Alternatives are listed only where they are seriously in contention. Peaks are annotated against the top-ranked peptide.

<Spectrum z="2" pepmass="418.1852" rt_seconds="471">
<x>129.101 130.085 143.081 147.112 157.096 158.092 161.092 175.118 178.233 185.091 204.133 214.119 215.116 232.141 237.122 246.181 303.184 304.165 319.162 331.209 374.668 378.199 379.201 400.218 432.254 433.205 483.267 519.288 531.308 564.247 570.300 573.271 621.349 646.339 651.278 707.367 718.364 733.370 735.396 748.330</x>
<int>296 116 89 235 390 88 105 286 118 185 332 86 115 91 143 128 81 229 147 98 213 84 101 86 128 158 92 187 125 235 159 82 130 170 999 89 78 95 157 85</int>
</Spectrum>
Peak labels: {"y1 +R": 175.118, "y2 +E": 304.165, "y3 +E": 433.205, "y4 +M": 564.247, "y5 +S": 651.278, "y6 +P": 748.330, "y6^2": 374.668, "b2 +SP": 185.091, "y1-17": 158.092, "a2": 157.096}
Best candidate: SPSMEER 99%
Formula: C32H54N10O14S
Cleavages seen: 6 of 6

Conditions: The sample is from Pyropia haitanensis. Conditions of this sample: material: thalli; treatment: hydrated (control). Proteins were digested with trypsin. Fragment spectra were generated by HCD and measured on Orbitrap Fusion Lumos.